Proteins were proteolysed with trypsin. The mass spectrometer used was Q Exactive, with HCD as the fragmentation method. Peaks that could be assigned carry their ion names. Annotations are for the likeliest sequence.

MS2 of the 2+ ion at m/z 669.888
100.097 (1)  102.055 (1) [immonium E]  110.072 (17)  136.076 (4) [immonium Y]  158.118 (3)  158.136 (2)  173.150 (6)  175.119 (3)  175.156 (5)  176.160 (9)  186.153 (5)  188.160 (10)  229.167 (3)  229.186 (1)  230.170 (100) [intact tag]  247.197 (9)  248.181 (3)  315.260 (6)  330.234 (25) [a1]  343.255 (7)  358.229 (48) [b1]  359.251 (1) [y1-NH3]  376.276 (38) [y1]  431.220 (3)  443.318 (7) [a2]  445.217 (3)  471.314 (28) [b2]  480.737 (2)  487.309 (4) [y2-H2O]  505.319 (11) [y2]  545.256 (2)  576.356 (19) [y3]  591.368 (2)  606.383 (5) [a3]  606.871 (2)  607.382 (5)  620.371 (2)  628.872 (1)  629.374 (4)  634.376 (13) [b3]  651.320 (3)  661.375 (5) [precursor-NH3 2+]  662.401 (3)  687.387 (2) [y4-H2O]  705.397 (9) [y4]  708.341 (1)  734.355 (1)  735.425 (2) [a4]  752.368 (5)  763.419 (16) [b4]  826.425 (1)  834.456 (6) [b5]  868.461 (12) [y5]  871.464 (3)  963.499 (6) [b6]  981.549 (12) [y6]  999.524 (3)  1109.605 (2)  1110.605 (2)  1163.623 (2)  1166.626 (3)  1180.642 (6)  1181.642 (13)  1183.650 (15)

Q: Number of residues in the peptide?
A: The peptide is 7 residues long.

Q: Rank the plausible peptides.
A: [TMT6plex]-QLYEAEK[TMT6plex]
Assignment confidence: 0.99